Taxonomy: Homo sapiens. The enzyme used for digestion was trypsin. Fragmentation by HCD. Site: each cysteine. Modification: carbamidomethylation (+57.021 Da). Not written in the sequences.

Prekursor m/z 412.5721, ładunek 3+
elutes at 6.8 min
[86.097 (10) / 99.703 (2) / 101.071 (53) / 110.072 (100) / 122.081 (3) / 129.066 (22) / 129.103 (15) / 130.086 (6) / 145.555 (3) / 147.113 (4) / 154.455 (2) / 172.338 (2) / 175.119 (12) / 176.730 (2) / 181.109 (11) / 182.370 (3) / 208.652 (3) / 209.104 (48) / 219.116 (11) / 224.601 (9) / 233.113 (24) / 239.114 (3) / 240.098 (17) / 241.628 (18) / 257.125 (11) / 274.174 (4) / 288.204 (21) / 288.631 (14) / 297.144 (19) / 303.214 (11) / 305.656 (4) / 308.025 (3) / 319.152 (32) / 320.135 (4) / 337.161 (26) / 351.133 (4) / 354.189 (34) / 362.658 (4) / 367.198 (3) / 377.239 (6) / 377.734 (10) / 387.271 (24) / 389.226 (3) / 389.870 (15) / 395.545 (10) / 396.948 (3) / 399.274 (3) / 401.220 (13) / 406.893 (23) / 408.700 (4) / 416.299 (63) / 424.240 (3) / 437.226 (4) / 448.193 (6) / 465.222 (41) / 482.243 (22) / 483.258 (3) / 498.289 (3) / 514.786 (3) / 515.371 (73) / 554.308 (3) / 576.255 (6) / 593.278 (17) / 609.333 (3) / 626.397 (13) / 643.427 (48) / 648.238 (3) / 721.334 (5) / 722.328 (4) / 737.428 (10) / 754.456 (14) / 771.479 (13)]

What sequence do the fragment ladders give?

The precursor at m/z 412.5721, charge 3+, has a neutral mass of 1234.694 Da.

y series read C-terminus first; origin at water plus a proton (19.018):
y1 147.113: +128.095 = K
y2 303.214: +156.101 = R
y3 416.299: +113.085 = L/I
y4 515.371: +99.072 = V
y5 643.427: +128.056 = Q
y6 771.479: +128.052 = Q
From the final y ion to the whole peptide (MH+): 464.22 = residues not identified by this step

b ions in order from the N-terminus, measured from a proton (1.007):
b2 209.104: +208.097 = a gap consistent with A + H
b3 337.161: +128.057 = Q
b4 465.222: +128.061 = Q
b5 593.278: +128.056 = Q
b6 721.334: +128.056 = Q

Combined: [208.097]QQQQVLRK. These steps give only the mass of each gap. Leu and Ile weigh the same, so both are written L.

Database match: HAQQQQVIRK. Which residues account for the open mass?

208.097 Da is HA, whose residues add up to 208.096.
The peptide's calculated mass is 1234.689 Da.

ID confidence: 99%
Fragment annotation: [(86.097, "imm. L/I"), (101.071, "imm. Q"), (110.072, "imm. H"), (129.103, "y1-H2O"), (130.086, "y1-NH3"), (147.113, "y1"), (181.109, "a2"), (208.652, "y3 2+"), (209.104, "b2"), (224.601, "b4-NH3 2+"), (233.113, "b4 2+"), (257.125, "internal QQ"), (288.631, "b5-NH3 2+"), (297.144, "b5 2+"), (303.214, "y2"), (319.152, "b3-H2O"), (320.135, "b3-NH3"), (337.161, "b3"), (377.734, "y6-NH3 2+"), (399.274, "y3-NH3"), (406.893, "precursor-NH3 3+"), (416.299, "y3"), (437.226, "a4"), (448.193, "b4-NH3"), (465.222, "b4"), (515.371, "y4"), (576.255, "b5-NH3"), (593.278, "b5"), (626.397, "y5-NH3"), (643.427, "y5"), (721.334, "b6"), (754.456, "y6-NH3"), (771.479, "y6")]